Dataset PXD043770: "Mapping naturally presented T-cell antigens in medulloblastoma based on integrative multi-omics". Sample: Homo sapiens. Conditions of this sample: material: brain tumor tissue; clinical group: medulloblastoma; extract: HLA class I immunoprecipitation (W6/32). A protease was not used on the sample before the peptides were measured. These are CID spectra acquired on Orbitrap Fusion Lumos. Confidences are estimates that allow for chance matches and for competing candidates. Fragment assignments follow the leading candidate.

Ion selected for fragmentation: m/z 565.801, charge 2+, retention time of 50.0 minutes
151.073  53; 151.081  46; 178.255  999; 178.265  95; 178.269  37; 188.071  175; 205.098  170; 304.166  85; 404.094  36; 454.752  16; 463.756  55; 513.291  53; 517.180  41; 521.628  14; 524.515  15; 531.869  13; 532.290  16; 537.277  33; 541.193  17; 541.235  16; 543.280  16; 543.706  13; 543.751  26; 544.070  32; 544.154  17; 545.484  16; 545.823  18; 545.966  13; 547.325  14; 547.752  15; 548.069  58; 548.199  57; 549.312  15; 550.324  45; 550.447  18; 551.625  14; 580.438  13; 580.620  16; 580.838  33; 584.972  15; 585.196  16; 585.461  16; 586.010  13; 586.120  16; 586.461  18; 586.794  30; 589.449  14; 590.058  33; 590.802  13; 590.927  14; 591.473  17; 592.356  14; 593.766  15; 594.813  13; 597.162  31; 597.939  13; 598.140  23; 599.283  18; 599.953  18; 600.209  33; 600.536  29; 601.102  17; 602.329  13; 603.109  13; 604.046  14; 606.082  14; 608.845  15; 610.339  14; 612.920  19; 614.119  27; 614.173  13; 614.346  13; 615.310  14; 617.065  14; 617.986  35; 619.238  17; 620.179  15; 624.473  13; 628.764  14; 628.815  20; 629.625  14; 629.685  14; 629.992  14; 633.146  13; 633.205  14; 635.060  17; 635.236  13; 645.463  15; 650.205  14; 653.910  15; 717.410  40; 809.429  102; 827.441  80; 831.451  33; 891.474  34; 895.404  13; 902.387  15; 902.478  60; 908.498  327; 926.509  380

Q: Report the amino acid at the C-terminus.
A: That is tryptophan (W).

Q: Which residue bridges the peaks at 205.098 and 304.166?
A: The spacing comes out at 99.068. That corresponds to valine (V), residue mass 99.068.

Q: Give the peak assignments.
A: y1+ at 205.098, y2+ at 304.166, b9-H2O++ at 454.752, b9++ at 463.756, y6+ at 717.410, b8-H2O+ at 809.429, b8+ at 827.441, y7+ at 831.451, y8+ at 902.478, b9-H2O+ at 908.498, b9+ at 926.509

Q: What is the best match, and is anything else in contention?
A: EVANGRSLVW
P(correct): 99%

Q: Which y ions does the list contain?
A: y1, y2, y6, y7 and y8.

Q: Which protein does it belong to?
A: tRNA-splicing endonuclease subunit Sen34 (TSEN34, Q9BSV6), residues 5 to 14.